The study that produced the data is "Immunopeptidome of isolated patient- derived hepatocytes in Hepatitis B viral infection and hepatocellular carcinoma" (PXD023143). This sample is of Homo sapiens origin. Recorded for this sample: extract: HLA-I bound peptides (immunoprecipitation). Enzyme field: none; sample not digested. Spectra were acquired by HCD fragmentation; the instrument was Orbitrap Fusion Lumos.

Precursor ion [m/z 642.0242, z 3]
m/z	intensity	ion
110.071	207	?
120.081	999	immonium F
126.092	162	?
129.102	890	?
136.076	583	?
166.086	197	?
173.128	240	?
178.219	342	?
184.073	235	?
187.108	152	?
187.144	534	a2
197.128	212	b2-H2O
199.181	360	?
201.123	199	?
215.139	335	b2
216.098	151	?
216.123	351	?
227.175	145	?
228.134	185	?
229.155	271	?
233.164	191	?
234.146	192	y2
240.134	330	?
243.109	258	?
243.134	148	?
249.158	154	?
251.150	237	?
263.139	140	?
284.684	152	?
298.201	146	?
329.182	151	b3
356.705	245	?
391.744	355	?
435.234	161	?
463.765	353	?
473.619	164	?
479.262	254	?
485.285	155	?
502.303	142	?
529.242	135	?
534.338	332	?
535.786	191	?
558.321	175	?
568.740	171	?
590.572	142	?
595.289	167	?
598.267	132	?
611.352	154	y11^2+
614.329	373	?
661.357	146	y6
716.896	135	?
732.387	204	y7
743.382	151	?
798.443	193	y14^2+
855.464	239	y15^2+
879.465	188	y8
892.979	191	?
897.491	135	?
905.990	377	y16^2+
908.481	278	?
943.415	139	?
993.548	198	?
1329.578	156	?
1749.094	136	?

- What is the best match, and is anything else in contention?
  LTNFQVTKLFAEAVQKS
ID confidence: 99%

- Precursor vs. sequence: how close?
  Calculation gives m/z 642.0228, hence an error of +2.2 ppm.